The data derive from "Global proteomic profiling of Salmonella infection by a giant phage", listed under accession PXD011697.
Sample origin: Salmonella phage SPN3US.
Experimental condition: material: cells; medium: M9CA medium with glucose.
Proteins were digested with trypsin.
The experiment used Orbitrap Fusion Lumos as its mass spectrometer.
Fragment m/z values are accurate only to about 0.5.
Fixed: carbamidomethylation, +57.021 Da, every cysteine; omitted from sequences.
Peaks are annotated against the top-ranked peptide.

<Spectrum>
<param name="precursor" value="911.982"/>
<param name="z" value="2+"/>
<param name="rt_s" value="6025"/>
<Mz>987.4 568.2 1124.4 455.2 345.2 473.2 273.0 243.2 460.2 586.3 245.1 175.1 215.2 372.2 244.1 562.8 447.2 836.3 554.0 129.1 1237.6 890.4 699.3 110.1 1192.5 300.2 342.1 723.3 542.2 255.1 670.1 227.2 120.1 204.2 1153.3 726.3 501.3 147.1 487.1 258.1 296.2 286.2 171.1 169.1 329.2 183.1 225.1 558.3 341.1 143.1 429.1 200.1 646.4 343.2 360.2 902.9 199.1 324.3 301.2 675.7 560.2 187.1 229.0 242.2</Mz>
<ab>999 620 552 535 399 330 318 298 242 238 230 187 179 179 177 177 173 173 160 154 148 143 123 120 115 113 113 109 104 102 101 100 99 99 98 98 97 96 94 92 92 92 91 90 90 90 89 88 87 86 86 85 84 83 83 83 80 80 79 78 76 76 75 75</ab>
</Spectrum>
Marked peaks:
- 175.1: y1 +R
- 345.2: y3 +GL
- 460.2: y4 +D
- 890.4: y8
- 987.4: y9 +P
- 1124.4: y10 +H
- 562.8: y10 2+
- 1237.6: y11 +I
- 675.7: y12 2+ +L
- 726.3: y13 2+ +T
- 273.0: b2 +[+26.0157]-M[+15.9949]V
- 372.2: b3 +V
- 473.2: b4 +T
- 586.3: b5 +L
- 699.3: b6 +I
- 836.3: b7 +H
- 255.1: b2-H2O
- 455.2: b4-H2O
- 568.2: b5-H2O
- 245.1: a2
- 558.3: a5
- 902.9: parent-H2O 2+
- 110.1: imm. H
Top hit: [+26.0157]-M[+15.9949]VVTLIHPIAMDDGLR
ID confidence: fairly high
Mods: an acetaldehyde adduct on the N-terminus and oxidation on M1 | Share of listed intensity explained: 59% | Bond coverage: 10 of 15 | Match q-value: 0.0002 | Observed mass: 1821.949 Da | Residues whose order the peaks leave open: M1-V2, I9-D12, G14-L15